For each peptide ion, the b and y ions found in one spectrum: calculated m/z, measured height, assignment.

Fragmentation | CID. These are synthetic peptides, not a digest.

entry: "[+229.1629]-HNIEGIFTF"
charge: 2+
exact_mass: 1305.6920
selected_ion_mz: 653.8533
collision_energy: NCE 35
mzs: [1040.573, 940.477, 893.504, 780.420, 723.399, 713.350, 594.356, 584.308, 571.314, 520.790, 481.272, 447.256, 414.202, 390.714, 367.229, 362.203, 267.134]
intensities: [306, 10, 836, 133, 163, 41, 122, 20, 999, 632, 20, 571, 163, 285, 10, 20, 122]
assignment: ["b7", "y8", "b6", "b5", "b4", "y6", "b3", "y5", "b8^2+", "b7^2+", "b2", "b6^2+", "y3", "b5^2+", "b1", "b4^2+", "y2"]

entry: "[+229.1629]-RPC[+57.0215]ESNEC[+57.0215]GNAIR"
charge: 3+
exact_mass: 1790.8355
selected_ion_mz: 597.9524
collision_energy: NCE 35
mzs: [1020.453, 933.421, 819.378, 809.369, 752.827, 717.309, 703.793, 690.335, 631.776, 575.251, 551.761, 530.305, 487.240, 473.283, 430.218, 386.271, 359.240, 175.119]
intensities: [133, 67, 333, 400, 999, 666, 133, 466, 133, 67, 333, 333, 266, 133, 67, 200, 67, 67]
assignment: ["y9", "y8", "y7", "b12^2+", "b11^2+", "b10^2+", "y12^2+", "y6", "b8^2+", "y10^2+", "b7^2+", "y5", "b6^2+", "y4", "b5^2+", "b1", "y3", "y1"]

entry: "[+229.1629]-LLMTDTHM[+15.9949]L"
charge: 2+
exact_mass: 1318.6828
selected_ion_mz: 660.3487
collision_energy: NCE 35
mzs: [1041.560, 977.443, 904.501, 803.453, 733.319, 688.427, 632.271, 594.801, 587.379, 521.284, 517.244, 456.338, 416.196, 343.254, 279.137]
intensities: [184, 26, 237, 999, 26, 26, 105, 868, 79, 605, 473, 53, 53, 26, 131]
assignment: ["b7", "y8", "b6", "b5", "y6", "b4", "y5", "b8^2+", "b3", "b7^2+", "y4", "b2", "y3", "b1", "y2"]

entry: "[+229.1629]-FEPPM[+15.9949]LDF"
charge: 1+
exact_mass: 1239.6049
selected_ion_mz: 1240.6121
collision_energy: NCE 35
mzs: [1075.533, 960.506, 864.381, 847.422, 735.338, 638.285, 603.334, 506.281, 394.197, 377.239]
intensities: [999, 290, 30, 240, 500, 20, 50, 390, 20, 30]
assignment: ["b7", "b6", "y7", "b5", "y6", "y5", "b3", "b2", "y3", "b1"]

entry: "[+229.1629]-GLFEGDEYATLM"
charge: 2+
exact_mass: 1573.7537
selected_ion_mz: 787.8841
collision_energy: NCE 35
mzs: [1312.626, 1211.578, 1140.541, 977.478, 598.291, 547.344, 364.190, 263.142]
intensities: [999, 713, 285, 571, 143, 143, 285, 285]
assignment: ["b10", "b9", "b8", "b7", "y5", "b3", "y3", "y2"]

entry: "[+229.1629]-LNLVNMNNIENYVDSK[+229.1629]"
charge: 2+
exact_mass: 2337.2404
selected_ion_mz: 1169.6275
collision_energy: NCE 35
mzs: [1996.001, 1962.979, 1881.958, 1875.947, 1768.874, 1760.920, 1669.805, 1661.852, 1555.762, 1498.789, 1424.722, 1384.746, 1310.679, 1255.703, 1196.636, 1142.619, 1083.552, 1028.576, 998.504, 954.509, 914.533, 884.940, 840.466, 835.406, 783.493, 778.385, 712.865, 677.403, 669.450, 578.335, 570.381, 463.308, 457.297, 376.276, 343.254]
intensities: [90, 60, 80, 559, 190, 110, 460, 90, 260, 100, 360, 320, 270, 290, 150, 250, 390, 250, 10, 400, 300, 10, 220, 10, 450, 10, 10, 170, 509, 180, 390, 999, 280, 70, 40]
assignment: ["y15", "b15", "y14", "b14", "y13", "b13", "y12", "b12", "y11", "b11", "y10", "b10", "y9", "b9", "y8", "b8", "y7", "b7", "y15^2+", "y6", "b6", "y13^2+", "y5", "y12^2+", "b5", "y11^2+", "y10^2+", "y4", "b4", "y3", "b3", "y2", "b2", "y1", "b1"]

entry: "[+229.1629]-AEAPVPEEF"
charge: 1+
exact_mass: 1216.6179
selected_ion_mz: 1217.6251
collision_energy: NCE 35
mzs: [1052.546, 923.504, 794.461, 788.383, 717.345, 697.408, 598.340, 521.224, 501.287, 430.250]
intensities: [430, 230, 10, 60, 80, 999, 220, 170, 370, 240]
assignment: ["b8", "b7", "b6", "y7", "y6", "b5", "b4", "y4", "b3", "b2"]

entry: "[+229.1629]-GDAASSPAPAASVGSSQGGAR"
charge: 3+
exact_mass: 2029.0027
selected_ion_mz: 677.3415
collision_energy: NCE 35
mzs: [1212.606, 1144.571, 1125.574, 1054.537, 976.481, 905.444, 886.447, 818.411, 815.410, 779.384, 743.866, 719.343, 718.357, 700.350, 662.322, 656.834, 631.325, 575.290, 572.789, 544.293, 524.263, 488.744, 488.258, 473.256, 453.225, 409.709, 402.219, 360.199, 303.178, 246.156]
intensities: [12, 49, 49, 37, 24, 122, 390, 110, 37, 12, 37, 999, 158, 97, 585, 573, 110, 219, 426, 97, 12, 61, 183, 49, 24, 24, 24, 256, 61, 37]
assignment: ["b12", "y13", "b11", "b10", "y11", "y10", "b8", "y9", "b7", "y18^2+", "y17^2+", "y8", "b6", "y16^2+", "y7", "y15^2+", "b5", "y6", "y13^2+", "b4", "y12^2+", "y11^2+", "y5", "b3", "y10^2+", "y9^2+", "b2", "y4", "y3", "y2"]

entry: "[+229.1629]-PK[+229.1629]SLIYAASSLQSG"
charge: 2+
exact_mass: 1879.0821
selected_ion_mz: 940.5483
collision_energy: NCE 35
mzs: [1589.967, 1476.883, 1389.851, 1302.819, 1231.781, 1160.744, 997.681, 996.500, 903.032, 884.597, 883.416, 859.516, 795.487, 777.440, 771.513, 738.945, 720.352, 695.429, 684.481, 651.913, 649.315, 616.394, 578.278, 491.246]
intensities: [30, 20, 50, 160, 130, 120, 160, 20, 559, 120, 60, 999, 140, 20, 40, 180, 30, 300, 30, 240, 20, 220, 30, 10]
assignment: ["b11", "b10", "b9", "b8", "b7", "b6", "b5", "y10", "b13^2+", "b4", "y9", "b12^2+", "b11^2+", "y13^2+", "b3", "b10^2+", "y8", "b9^2+", "b2", "b8^2+", "y7", "b7^2+", "y6", "y5"]

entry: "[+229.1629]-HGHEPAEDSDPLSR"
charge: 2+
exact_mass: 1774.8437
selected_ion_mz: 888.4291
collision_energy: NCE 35
mzs: [1409.629, 1352.608, 1304.570, 1215.549, 1102.511, 1086.506, 987.485, 858.442, 801.373, 789.374, 787.405, 757.857, 701.315, 690.352, 674.347, 652.789, 561.310, 472.288, 424.251, 367.229]
intensities: [90, 40, 889, 30, 290, 330, 70, 80, 20, 50, 40, 10, 20, 310, 180, 40, 90, 999, 30, 50]
assignment: ["y13", "y12", "b10", "y11", "b8", "y10", "b7", "b6", "b13^2+", "y7", "b5", "b12^2+", "b11^2+", "b4", "y6", "b10^2+", "b3", "y4", "b2", "b1"]

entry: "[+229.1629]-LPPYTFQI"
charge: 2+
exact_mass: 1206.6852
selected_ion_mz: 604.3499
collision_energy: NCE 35
mzs: [1076.598, 948.539, 865.445, 801.471, 700.423, 537.360, 508.277, 440.307, 407.229, 343.254, 260.160]
intensities: [93, 743, 511, 999, 558, 46, 349, 46, 139, 511, 256]
assignment: ["b7", "b6", "y7", "b5", "b4", "b3", "y4", "b2", "y3", "b1", "y2"]

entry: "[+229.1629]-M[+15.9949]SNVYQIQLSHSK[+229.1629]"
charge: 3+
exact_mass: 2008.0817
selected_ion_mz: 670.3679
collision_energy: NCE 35
mzs: [1081.555, 968.471, 928.541, 840.412, 816.949, 800.483, 773.898, 687.399, 677.349, 600.367, 578.281, 521.316, 464.238, 463.308, 400.745, 377.206, 376.276, 344.203, 300.687]
intensities: [125, 500, 375, 250, 375, 375, 250, 874, 500, 874, 125, 125, 375, 999, 125, 125, 500, 125, 250]
assignment: ["b7", "b6", "y6", "b5", "y12^2+", "y5", "b11^2+", "y4", "b4", "y3", "b3", "y7^2+", "b2", "y2", "y5^2+", "b1", "y1", "y4^2+", "y3^2+"]